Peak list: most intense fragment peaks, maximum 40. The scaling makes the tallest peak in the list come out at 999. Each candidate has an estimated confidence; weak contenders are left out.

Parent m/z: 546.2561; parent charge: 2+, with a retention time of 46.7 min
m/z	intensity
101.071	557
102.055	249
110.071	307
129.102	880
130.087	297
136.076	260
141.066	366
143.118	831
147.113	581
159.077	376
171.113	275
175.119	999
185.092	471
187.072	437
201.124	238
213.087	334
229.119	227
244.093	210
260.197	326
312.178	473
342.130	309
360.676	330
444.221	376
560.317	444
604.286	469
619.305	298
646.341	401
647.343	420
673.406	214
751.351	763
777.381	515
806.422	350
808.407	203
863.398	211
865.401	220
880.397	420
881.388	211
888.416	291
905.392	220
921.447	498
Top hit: ADQMEQELK
Match probability: 99%
Molecular formula: C44H74N12O18S | Calculated mass: 1090.4965 Da | Intensity explained: 33% | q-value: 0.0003 | Precursor neutral mass: 1090.498 Da | Order taken from the database: A1-D2, E5-E7
Explained peaks: 147.113: y(1), 260.197: y(2), 646.341: y(5), 777.381: y(6), 187.072: b(2), 129.102: y(1)-H2O, 130.087: y(1)-NH3, 888.416: y(7)-NH3, 444.221: y(7)-H2O^2, 159.077: a(2), 101.071: imm(Q), 102.055: imm(E)
Likely co-fragmented peptide: DPEFYEHR (2+, m/z 546.74): 175.119: y(1), 213.087: b(2), 312.178: y(2), 342.130: b(3), 604.286: y(4), 751.351: y(5), 880.397: y(6)

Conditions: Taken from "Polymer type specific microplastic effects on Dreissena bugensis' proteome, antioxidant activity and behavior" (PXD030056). The sample is from Dreissena rostriformis bugensis. Recorded for this sample: material: digestive gland. For digestion, trypsin was used. The mass spectrometer was Q Exactive HF-X.